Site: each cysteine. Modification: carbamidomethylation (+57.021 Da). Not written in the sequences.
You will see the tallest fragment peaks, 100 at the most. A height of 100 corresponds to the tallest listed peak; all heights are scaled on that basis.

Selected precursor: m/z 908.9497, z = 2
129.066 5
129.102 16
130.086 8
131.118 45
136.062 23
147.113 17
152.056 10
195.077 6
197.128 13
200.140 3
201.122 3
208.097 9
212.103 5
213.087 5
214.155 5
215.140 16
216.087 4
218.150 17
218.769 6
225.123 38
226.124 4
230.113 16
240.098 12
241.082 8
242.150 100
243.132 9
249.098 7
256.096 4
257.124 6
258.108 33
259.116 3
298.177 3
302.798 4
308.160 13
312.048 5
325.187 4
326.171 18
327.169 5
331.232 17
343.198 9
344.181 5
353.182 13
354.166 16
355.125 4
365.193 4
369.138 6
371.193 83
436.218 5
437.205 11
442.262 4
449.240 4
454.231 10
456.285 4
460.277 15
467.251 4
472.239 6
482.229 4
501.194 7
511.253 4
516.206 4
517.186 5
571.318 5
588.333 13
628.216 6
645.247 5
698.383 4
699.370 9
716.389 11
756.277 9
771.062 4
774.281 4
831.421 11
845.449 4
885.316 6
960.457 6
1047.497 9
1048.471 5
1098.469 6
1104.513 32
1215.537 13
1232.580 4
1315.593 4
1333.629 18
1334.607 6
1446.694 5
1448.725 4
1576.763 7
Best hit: LQELTQGSEDQQELAK (0.99)
Modified residues: none | Bond coverage: 14 of 15 | Measured neutral mass: 1815.885 Da | Residues the ladder does not order: L1-Q2
Annotated peaks: [(129.10, "y1-18"), (130.09, "y1-17"), (147.11, "y1"), (197.13, "internal LT-18"), (200.14, "y2-18"), (201.12, "y2-17"), (212.10, "internal TQ-18"), (214.16, "a2"), (215.14, "internal LT"), (218.15, "y2"), (225.12, "b2-17"), (230.11, "internal TQ"), (240.10, "internal QE-18"), (242.15, "b2"), (243.13, "internal EL"), (257.12, "internal QQ"), (258.11, "internal QE"), (326.17, "internal ELT-18"), (331.23, "y3"), (343.20, "a3"), (344.18, "internal ELT"), (353.18, "b3-18"), (354.17, "b3-17"), (371.19, "b3"), (442.26, "y4-18"), (460.28, "y4"), (467.25, "b4-17"), (472.24, "internal QELT"), (501.19, "internal EDQQ"), (571.32, "y5-17"), (588.33, "y5"), (698.38, "y6-18"), (699.37, "y6-17"), (716.39, "y6"), (831.42, "y7"), (960.46, "y8"), (1047.50, "y9"), (1104.51, "y10"), (1215.54, "y11-17"), (1232.58, "y11"), (1315.59, "y12-18"), (1333.63, "y12"), (1446.69, "y13")]

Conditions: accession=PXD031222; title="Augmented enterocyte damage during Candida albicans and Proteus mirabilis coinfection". Species listed for the study: Candida albicans and Proteus mirabilis HI4320. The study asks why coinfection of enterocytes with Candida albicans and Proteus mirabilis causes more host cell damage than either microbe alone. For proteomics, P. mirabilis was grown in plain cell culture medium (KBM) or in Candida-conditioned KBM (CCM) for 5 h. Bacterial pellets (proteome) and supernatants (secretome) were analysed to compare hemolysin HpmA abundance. Peptides were produced with trypsin as the protease. Instrument of acquisition: Q Exactive HF.